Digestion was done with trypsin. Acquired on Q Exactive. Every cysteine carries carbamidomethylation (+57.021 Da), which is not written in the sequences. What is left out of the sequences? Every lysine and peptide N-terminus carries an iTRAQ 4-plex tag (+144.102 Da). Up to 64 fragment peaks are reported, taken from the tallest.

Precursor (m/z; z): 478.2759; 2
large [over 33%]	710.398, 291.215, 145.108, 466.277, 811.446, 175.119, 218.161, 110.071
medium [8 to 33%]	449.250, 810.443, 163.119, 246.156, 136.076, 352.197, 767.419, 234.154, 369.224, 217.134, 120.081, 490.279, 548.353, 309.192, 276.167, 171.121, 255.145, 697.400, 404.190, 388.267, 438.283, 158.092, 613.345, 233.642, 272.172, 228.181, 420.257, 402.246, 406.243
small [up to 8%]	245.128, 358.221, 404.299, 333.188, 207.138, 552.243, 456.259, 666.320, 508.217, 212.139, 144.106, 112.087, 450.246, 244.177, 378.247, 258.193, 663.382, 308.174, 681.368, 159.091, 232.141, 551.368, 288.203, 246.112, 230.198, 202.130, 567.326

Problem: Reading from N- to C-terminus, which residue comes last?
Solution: Residue: arginine (R).

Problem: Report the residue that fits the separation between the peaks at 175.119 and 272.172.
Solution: Spacing 97.053 -> proline (P), residue mass 97.053.

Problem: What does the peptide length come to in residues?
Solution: 7 amino acid residues.

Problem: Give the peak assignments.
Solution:
* 112.087 = R-NH3 immonium
* 120.081 = F immonium
* 145.108 = tag ion
* 158.092 = y1-NH3
* 175.119 = y1
* 218.161 = a1
* 233.642 = y4++
* 246.156 = b1
* 255.145 = y2-NH3
* 272.172 = y2
* 352.197 = y3-NH3
* 369.224 = y3
* 449.250 = y4-NH3
* 466.277 = y4
* 490.279 = b3
* 613.345 = y5
* 710.398 = y6

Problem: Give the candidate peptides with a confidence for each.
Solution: TPFPPPR
Match confidence: secure, 99%